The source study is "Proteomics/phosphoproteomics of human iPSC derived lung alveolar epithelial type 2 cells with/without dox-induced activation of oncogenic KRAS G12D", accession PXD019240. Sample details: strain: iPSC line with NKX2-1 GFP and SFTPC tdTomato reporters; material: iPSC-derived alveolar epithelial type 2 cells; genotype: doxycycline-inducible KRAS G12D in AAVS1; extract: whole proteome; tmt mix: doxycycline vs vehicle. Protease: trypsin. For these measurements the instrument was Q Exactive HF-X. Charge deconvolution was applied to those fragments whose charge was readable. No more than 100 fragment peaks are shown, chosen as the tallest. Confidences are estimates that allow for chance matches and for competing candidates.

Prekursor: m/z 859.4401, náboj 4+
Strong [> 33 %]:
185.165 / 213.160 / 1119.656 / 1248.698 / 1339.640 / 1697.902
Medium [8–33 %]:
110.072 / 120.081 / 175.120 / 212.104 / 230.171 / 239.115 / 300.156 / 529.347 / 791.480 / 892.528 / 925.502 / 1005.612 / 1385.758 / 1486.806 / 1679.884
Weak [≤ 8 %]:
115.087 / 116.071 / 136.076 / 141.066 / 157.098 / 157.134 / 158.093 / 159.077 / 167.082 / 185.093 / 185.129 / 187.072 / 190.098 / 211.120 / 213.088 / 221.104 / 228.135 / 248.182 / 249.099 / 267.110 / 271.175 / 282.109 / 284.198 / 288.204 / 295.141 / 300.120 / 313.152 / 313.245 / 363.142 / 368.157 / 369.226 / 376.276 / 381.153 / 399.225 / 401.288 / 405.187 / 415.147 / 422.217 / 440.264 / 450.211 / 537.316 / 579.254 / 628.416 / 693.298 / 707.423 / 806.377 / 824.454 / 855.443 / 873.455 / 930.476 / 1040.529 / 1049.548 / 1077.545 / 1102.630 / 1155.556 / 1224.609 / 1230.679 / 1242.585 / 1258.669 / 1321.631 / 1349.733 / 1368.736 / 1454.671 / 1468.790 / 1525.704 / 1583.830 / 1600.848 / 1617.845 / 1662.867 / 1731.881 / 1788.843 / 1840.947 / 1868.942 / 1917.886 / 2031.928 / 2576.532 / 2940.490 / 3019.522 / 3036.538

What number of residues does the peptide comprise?
It contains 28 residues.

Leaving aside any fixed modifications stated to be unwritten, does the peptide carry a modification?
Yes, the peptide carries a TMT 6/10/11-plex tag on K10.

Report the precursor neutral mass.
Multiplying (m/z − 1.00728) by 4 gives a neutral mass of 3433.731 Da.

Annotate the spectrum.
ion	m/z
y1 +R	175.120
y2 +L	288.204
y3 +L	401.288
y4 +Q	529.347
y5 +V	628.416
y6 +Y	791.480
y7 +T	892.528
y8 +L	1005.612
y9 +N	1119.656
y10 +E	1248.698
y11 +H	1385.758
y12 +T	1486.806
y13 +N	1600.848
y14 +P	1697.902
y24	3036.538
b2 +VL	213.160
b3 +A	284.198
b4 +D	399.225
y1-NH3	158.093
y2-NH3	271.175
y9-NH3	1102.630
y10-H2O	1230.679
y11-NH3	1368.736
y12-H2O	1468.790
y13-NH3	1583.830
y14-H2O	1679.884
y24-NH3	3019.522
a2	185.165
internal PS-CO	157.098
internal LA-CO	157.134
internal AD-CO	159.077
internal PS-H2O	167.082
internal PS	185.093
internal LA	185.129
internal AD	187.072
internal TH-CO	211.120
internal PN	212.104
internal DP	213.088
internal TH-H2O	221.104
internal NL	228.135
internal TH	239.115
internal HE-H2O	249.099
internal HE	267.110
internal DPS-H2O	282.109
internal PNT-H2O	295.141
internal DPS	300.120
internal LAD	300.156
internal PNT	313.152
internal HEN-H2O	363.142
internal THE	368.157
internal HEN	381.153
internal DPSD	415.147
internal PNTH	450.211
internal PNTHE	579.254
internal PNTHEN	693.298
internal PSDDTK(+229.16)	873.455
imm H	110.072
imm F	120.081
imm Y	136.076
intact tag	230.171

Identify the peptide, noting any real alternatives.
#1 VLADPSDDTK(+229.16)GFFDPNTHENLTYVQLLR (confidence 99%)

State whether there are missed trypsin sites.
The missed-cleavage count is 1, with no cut after K10.

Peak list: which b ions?
b2, b3 and b4.